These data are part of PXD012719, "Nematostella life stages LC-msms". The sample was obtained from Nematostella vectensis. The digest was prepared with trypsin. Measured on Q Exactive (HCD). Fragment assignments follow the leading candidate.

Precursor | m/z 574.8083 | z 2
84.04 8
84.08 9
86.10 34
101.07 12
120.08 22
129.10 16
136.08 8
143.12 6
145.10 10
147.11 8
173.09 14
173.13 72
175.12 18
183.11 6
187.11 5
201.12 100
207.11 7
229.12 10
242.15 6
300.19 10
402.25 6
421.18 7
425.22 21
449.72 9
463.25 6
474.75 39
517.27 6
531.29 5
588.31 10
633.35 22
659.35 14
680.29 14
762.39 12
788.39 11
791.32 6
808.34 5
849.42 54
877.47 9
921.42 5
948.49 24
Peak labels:
175.12 y1 +R
463.25 y3 +C[Carbamidomethyl]K
633.35 y5 +GL
762.39 y6 +E
849.42 y7 +S
425.22 y7^2
948.49 y8 +V
474.75 y8^2
531.29 y9^2 +L
201.12 b2 +SL
300.19 b3 +V
183.11 b2-18
173.13 a2
187.11 internal-VS
84.04 Imm-E-18
84.08 Imm-K-17
86.10 Imm-L/I
Match: SLVSEGLC[Carbamidomethyl]KR [secure]
Modified residues: carbamidomethylation on C8; Elemental formula: C47H85N15O16S; Theoretical neutral mass: 1147.6019 Da; Error: +0.1 ppm; Matched intensity: 67%; Protein's organism: Nematostella vectensis